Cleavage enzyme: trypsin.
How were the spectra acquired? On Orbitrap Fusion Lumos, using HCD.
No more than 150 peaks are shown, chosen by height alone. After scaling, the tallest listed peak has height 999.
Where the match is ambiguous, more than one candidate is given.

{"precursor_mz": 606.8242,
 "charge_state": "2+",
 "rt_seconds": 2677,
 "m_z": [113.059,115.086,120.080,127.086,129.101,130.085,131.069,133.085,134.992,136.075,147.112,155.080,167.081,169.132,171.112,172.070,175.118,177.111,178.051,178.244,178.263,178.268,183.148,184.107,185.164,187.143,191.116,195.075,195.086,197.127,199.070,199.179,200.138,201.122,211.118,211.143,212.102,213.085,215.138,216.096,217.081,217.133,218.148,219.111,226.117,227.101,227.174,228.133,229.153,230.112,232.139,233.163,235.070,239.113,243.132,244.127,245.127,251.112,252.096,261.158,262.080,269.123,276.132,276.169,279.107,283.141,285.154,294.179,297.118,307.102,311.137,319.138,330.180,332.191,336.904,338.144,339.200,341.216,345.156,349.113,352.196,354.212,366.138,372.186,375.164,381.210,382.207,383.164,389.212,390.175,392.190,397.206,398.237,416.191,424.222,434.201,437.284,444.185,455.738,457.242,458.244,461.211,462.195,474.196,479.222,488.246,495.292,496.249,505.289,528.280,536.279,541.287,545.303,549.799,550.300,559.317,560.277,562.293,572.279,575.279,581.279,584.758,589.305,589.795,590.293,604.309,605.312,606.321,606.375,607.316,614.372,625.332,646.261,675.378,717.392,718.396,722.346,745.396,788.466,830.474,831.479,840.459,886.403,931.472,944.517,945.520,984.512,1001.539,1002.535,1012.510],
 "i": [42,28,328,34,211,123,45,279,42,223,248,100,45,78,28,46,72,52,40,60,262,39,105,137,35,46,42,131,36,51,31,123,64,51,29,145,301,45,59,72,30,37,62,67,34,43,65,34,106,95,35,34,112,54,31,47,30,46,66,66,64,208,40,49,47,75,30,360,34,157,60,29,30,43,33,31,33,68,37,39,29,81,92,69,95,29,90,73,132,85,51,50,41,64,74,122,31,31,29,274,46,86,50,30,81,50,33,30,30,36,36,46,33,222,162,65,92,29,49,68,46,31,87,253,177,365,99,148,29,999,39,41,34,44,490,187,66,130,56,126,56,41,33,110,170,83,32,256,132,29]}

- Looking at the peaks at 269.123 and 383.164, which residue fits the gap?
  The gap is 114.041, which matches asparagine (N), residue mass 114.043.

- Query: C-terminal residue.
  Lysine, K.

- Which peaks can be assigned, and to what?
  147.11  y1 +K
294.18  y2 +F
457.24  y3 +Y
604.31  y4 +F
717.39  y5 +L
830.47  y6 +I
944.52  y7 +N
1001.54  y8 +G
549.80  y9(2+) +P
212.10  b2 +NP
269.12  b3 +G
383.16  b4 +N
496.25  b5 +I
129.10  y1-18
130.09  y1-17
276.17  y2-18
984.51  y8-17
541.29  y9-17(2+)
195.08  b2-17
251.11  b3-18
252.10  b3-17
366.14  b4-17
479.22  b5-17
184.11  a2
127.09  PG-28 internal
155.08  PG internal
172.07  GN internal
199.18  IL-28 internal
200.14  NI-28 internal
227.17  IL internal
228.13  NI internal
233.16  LF-28 internal
261.16  LF internal
283.14  FY-28 internal
285.15  GNI internal
311.14  FY internal
341.22  NIL internal
382.21  PGNI internal
398.24  GNIL internal
424.22  LFY internal
495.29  PGNIL internal
120.08  F immonium
136.08  Y immonium
458.24  y3 isotope
550.30  y9(2+) isotope
605.31  y4 isotope
718.40  y5 isotope
831.48  y6 isotope
945.52  y7 isotope
1002.54  y8 isotope

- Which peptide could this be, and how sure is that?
  NPGNILFYFK
Probability: 99%